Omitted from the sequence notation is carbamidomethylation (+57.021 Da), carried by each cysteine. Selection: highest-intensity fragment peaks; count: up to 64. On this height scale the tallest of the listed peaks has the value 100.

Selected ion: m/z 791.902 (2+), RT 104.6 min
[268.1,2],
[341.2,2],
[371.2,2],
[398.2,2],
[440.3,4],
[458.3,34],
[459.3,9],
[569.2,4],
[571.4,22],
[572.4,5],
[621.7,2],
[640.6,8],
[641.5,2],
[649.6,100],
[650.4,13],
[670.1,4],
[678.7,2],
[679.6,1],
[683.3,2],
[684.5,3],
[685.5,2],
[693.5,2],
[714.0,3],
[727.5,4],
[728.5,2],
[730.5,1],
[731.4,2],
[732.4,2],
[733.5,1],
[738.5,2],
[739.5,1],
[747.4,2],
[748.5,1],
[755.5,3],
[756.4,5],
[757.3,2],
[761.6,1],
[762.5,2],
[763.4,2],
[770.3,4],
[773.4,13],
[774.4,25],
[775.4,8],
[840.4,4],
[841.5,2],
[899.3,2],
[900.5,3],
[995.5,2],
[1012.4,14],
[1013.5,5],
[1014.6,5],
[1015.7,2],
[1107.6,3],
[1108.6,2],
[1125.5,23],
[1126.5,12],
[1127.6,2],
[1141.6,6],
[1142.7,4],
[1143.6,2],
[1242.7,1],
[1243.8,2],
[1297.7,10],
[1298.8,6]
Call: (+27.99)-QEPGENSEILPTLK (90%)
Mods: formylation on the N-terminus | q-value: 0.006 | Protein match: Glutathione peroxidase 3 (GPX3, P22352) | Order not fixed by the main ion series: P3-E5, P11-K14
Peak assignments:
y4: 458.3
y5: 571.4
y6: 684.5
y8: 900.5
y9: 1014.6
y12: 1297.7
y12^2+: 649.6
y13^2+: 714.0
b5: 569.2
b7: 770.3
b8: 899.3
b9: 1012.4
b10: 1125.5
b2-H2O: 268.1
b9-NH3: 995.5
b10-H2O: 1107.6
y4 isotope: 459.3
y6 isotope: 685.5
b9 isotope: 1013.5
y9 isotope: 1015.7
b10 isotope: 1126.5
y12 isotope: 1298.8

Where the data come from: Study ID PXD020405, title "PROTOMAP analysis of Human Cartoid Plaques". organism=Homo sapiens. Conditions of this sample: material: carotid atherosclerotic plaque tissue; clinical group: carotid atherosclerosis; method: SDS-PAGE in-gel tryptic digest, label-free LC-MS/MS; fraction: gel band 20. Digestion was done with trypsin. Which fragmentation method? CID. Low-resolution MS/MS; allow 0.5 m/z on fragment masses.